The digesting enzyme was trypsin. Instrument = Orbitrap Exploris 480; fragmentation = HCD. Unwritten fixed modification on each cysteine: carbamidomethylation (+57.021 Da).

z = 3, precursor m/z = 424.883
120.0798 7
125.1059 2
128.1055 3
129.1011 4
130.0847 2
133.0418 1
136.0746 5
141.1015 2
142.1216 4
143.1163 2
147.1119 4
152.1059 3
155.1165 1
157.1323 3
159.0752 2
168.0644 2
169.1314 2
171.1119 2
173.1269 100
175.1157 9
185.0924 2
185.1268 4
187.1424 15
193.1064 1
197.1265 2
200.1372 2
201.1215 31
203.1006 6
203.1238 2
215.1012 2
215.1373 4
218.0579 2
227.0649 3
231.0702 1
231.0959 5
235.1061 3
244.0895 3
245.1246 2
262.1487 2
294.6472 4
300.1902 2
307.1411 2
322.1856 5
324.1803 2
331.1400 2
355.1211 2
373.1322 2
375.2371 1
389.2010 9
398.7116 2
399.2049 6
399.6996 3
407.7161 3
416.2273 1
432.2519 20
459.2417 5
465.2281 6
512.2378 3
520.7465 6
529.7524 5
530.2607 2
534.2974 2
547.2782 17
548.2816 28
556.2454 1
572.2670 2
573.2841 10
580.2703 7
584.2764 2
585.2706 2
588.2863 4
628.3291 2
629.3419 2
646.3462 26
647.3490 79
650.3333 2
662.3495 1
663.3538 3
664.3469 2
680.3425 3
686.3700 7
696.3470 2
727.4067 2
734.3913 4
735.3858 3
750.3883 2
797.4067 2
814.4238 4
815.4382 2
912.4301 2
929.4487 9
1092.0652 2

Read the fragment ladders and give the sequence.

In neutral form, the 3+ precursor at m/z 424.883 has a mass of 1271.627 Da.

Here is the y series, read from the C-terminus and starting from water plus a proton (19.018):
y1 175.1157: +156.0979 = R
y2 322.1856: +147.0699 = F
y3 459.2417: +137.0561 = H
y4 573.2841: +114.0424 = N
y5 686.3700: +113.0859 = L/I
y6 814.4238: +128.0538 = Q
y7 929.4487: +115.0249 = D
Interval from the last y ion to the full peptide (MH+): 343.19 = an open gap

The steps fix [gap 343.19]DQLNHFR, where a mass stands for residues that they leave open. L = Leu or Ile.

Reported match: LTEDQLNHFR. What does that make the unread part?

The gap of 343.19 is LTE, calculated 343.174.
Total: 1271.626 Da calculated, 1271.627 Da from the precursor.

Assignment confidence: confident, 99%
Fragment assignments: 120.0798 is imm F, 175.1157 is y1, 187.1424 is a2, 197.1265 is b2-H2O, 215.1373 is b2, 322.1856 is y2, 399.2049 is y6-NH3++, 407.7161 is y6++, 459.2417 is y3, 465.2281 is y7++, 520.7465 is y8-H2O++, 529.7524 is y8++, 573.2841 is y4, 580.2703 is y9++, 686.3700 is y5, 814.4238 is y6, 912.4301 is y7-NH3, 929.4487 is y7